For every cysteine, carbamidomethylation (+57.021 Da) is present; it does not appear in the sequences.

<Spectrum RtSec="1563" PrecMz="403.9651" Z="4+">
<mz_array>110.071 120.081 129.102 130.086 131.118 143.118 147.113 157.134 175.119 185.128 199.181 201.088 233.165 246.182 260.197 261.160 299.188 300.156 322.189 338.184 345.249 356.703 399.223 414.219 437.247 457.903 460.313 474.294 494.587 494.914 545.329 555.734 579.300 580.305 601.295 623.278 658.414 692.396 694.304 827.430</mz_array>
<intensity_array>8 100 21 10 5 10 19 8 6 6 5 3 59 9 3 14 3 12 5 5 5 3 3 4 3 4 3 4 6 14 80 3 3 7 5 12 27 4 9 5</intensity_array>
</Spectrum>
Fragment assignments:
147.11  y1
260.20  y2
460.31  y4
299.19  y5++
356.70  y6++
827.43  y7
414.22  y7++
601.30  y10++
457.90  y12+++
129.10  y1-H2O
130.09  y1-NH3
110.07  immonium H
Candidates, best first:
1. IQGLMDKN(deam)DHSLLK	probable
Mods: deamidation on N8
Chemical formula: C69H117N19O23S
Precursor error: +1.4 ppm
Explained intensity: 17%
Backbone bonds with an ion: 8 of 13
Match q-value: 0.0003
Precursor neutral mass: 1611.831 Da
Stretches of unproven order: I1-Q2, G3-L4, M5-K7, S11-L12

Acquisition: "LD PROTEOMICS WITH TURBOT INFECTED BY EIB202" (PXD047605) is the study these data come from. The material is from Scophthalmus maximus. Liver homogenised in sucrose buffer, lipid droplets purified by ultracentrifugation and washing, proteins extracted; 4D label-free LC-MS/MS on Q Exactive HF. Recorded for this sample: material: liver lipid droplets; time: 48 hours post-injection; treatment: PBS injection (control). Peptides were produced with trypsin as the protease. Measured on Q Exactive HF (HCD).